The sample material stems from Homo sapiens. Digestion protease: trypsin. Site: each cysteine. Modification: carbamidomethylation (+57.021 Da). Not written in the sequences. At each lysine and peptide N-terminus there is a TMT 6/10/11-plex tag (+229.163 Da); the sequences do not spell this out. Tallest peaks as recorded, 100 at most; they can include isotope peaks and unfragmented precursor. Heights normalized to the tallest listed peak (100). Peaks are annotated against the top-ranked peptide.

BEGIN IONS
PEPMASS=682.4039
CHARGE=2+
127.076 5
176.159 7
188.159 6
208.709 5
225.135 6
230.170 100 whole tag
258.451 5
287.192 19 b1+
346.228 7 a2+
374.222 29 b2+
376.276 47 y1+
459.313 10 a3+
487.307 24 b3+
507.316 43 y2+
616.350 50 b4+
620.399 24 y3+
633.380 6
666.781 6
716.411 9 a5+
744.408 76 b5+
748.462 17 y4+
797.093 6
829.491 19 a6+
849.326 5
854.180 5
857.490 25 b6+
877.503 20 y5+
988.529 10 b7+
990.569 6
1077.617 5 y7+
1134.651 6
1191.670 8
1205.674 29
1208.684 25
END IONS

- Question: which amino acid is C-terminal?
  Residue: lysine (K).

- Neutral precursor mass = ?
  1362.793 Da, i.e. (m/z − 1.00728) × 2.

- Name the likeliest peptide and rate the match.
  GSLEQIMK (0.99)

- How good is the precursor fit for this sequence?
  We calculate m/z 682.4046, so the error is -1.0 ppm.